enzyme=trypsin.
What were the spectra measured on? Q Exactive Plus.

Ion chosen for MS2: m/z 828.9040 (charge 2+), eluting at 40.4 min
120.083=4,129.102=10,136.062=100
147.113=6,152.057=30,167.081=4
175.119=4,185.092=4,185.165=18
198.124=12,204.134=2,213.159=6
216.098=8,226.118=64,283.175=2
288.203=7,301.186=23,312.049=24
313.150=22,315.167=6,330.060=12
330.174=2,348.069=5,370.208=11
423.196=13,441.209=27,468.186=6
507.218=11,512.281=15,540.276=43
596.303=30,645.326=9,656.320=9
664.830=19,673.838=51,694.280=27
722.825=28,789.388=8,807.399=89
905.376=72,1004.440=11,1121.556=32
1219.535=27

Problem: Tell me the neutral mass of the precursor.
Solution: 1655.793 Da, where the mass equals 2 times (m/z − 1.00728).

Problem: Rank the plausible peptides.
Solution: IVPQSQVPNPES[Phospho]PGK
Estimated confidence: very high
Could also be: none found

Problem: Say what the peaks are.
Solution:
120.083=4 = ?,129.102=10 = y1-H2O,136.062=100 = ?
147.113=6 = y1,152.057=30 = ?,167.081=4 = ?
175.119=4 = ?,185.092=4 = ?,185.165=18 = a2
198.124=12 = internal PQ-CO,204.134=2 = y2,213.159=6 = b2
216.098=8 = internal QS,226.118=64 = internal PQ,283.175=2 = y3-H2O
288.203=7 = ?,301.186=23 = y3,312.049=24 = ?
313.150=22 = internal PQS,315.167=6 = internal SQV,330.060=12 = ?
330.174=2 = ?,348.069=5 = ?,370.208=11 = y4-H3PO4
423.196=13 = ?,441.209=27 = internal PQSQ,468.186=6 = y4
507.218=11 = ?,512.281=15 = ?,540.276=43 = internal PQSQV
596.303=30 = y6-H3PO4,645.326=9 = ?,656.320=9 = ?
664.830=19 = ?,673.838=51 = y13-H3PO4++,694.280=27 = y6
722.825=28 = y13++,789.388=8 = ?,807.399=89 = y8-H3PO4
905.376=72 = y8,1004.440=11 = y9,1121.556=32 = y11-H3PO4
1219.535=27 = y11

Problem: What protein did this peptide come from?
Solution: YEATS domain-containing protein 2 (YEATS2, Q9ULM3), residues 436 to 450.

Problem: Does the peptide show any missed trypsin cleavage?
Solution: No missed cleavages.

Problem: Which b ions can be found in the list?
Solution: b2.

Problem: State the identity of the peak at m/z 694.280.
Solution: m/z 694.280 is assigned as y6, that is, the last 6 residues (PESPGK), charge 1+.